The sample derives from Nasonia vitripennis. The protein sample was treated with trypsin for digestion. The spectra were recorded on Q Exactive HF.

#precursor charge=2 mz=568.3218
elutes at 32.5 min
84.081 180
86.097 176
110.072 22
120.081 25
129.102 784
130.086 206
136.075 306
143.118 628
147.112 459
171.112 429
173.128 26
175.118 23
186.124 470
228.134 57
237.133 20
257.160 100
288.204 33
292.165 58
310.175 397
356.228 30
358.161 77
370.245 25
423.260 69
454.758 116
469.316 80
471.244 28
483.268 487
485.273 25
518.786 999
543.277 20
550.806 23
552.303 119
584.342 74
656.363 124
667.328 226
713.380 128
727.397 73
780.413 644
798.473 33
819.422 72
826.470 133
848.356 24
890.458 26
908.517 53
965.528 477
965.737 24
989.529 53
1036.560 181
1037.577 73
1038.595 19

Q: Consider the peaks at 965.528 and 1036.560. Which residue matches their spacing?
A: The residue mass of alanine (A) is 71.037, which matches the gap of 71.032.

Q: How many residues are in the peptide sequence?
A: 10 residues long.

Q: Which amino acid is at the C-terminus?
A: Lysine (K).

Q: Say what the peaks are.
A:
| m/z | ion |
|---|---|
| 147.112 | y1 |
| 310.175 | y2 |
| 423.260 | y3 |
| 552.303 | y4 |
| 667.328 | y5 |
| 780.413 | y6 |
| 908.517 | y7 |
| 454.758 | y7++ |
| 965.528 | y8 |
| 483.268 | y8++ |
| 1036.560 | y9 |
| 518.786 | y9++ |
| 171.112 | b2 |
| 228.134 | b3 |
| 356.228 | b4 |
| 469.316 | b5 |
| 584.342 | b6 |
| 713.380 | b7 |
| 826.470 | b8 |
| 989.529 | b9 |
| 129.102 | y1-H2O |
| 130.086 | y1-NH3 |
| 292.165 | y2-H2O |
| 143.118 | a2 |
| 798.473 | a8 |
| 186.124 | internal GK |
| 257.160 | internal AGK |
| 358.161 | internal LDE |
| 370.245 | internal AGKL |
| 471.244 | internal LDEI |
| 84.081 | imm. K-NH3 |
| 86.097 | imm. L/I |
| 136.075 | imm. Y |

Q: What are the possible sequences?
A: VAGKLDEIYK
Assignment confidence: confident

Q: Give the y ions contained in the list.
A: y1, y2, y3, y4, y5, y6, y7, y8 and y9.

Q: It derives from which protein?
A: RRM domain-containing protein (A0A7M7QAP7), residues 114 to 123 (other genes whose proteins hold it: 25).

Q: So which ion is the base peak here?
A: It is y9++ at m/z 518.786: the last 9 residues (AGKLDEIYK), charge 2+.

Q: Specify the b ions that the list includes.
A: b2, b3, b4, b5, b6, b7, b8 and b9.